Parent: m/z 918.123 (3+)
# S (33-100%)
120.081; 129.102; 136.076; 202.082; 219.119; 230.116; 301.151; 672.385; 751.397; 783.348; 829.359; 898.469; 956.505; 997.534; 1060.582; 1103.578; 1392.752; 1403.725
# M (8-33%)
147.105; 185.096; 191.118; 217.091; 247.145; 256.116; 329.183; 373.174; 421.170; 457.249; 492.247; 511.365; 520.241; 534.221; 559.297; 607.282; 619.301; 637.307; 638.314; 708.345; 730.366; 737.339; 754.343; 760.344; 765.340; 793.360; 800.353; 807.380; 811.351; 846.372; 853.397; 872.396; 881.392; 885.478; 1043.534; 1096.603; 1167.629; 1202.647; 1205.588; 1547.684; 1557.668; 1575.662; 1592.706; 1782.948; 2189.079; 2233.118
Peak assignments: y5 (638.314), y6 +I (751.397), y7 +F (898.469), y8 +V (997.534), y9 +V (1096.603), y10 +A (1167.629), y13 +PGA (1392.752), y16 +FKD (1782.948), y19^2 +STN(deam) (1043.534), y20 +F (2233.118), b4 (421.170), b5 +V (520.241), b7 +FS (754.343), b15^2 (793.360), y1-H2O (129.102), a2 (191.118), a5 (492.247), internal-ASDV (373.174), F immonium (120.081), Y immonium (136.076)
Peptide call: FASDVFSTN(deam)FKDPGAAVVFINDYVK
How sure: good
Could also be: none
Chemical formula: C129H186N28O39
Theoretical neutral mass: 2751.3432 Da
Bonds covered: 12 of 24
Observed mass: 2751.347 Da
Residues the ladder does not order: F1-D4, T8-N9, F10-D12, P13-A15, N21-K25

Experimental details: Digestion was done with trypsin.